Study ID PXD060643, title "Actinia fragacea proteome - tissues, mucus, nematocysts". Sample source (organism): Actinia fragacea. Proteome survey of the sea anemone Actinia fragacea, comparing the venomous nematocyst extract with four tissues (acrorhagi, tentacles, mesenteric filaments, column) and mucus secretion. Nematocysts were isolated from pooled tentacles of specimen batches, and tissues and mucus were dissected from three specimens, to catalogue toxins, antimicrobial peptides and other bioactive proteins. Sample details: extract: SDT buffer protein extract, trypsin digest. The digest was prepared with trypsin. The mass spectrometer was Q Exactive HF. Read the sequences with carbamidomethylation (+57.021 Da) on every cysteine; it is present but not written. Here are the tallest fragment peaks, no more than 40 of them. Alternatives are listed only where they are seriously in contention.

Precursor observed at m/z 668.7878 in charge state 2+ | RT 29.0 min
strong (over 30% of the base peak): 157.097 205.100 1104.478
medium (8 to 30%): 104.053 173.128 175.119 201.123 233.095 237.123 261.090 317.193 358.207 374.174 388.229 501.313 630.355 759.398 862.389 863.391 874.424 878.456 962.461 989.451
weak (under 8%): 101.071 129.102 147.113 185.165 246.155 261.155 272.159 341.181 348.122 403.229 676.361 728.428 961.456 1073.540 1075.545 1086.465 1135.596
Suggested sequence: TMDDDEELAAAR, firm
Modified residues: none
Precursor error: -0.2 ppm
Share of listed intensity explained: 57%
Source protein: Uncharacterized protein LOC116287130 isoform X1 (LOC116287130, A0A6P8HAV6)
Residues whose order the peaks leave open: T1-M2
Explained peaks:
y1 +R 175.119
y2 +A 246.155
y3 +A 317.193
y4 +A 388.229
y5 +L 501.313
y6 +E 630.355
y7 +E 759.398
y8 +D 874.424
y9 +D 989.451
y10 +D 1104.478
b2 +TM 233.095
b3 +D 348.122
y10-H2O 1086.465
a2 205.100
imm. M 104.053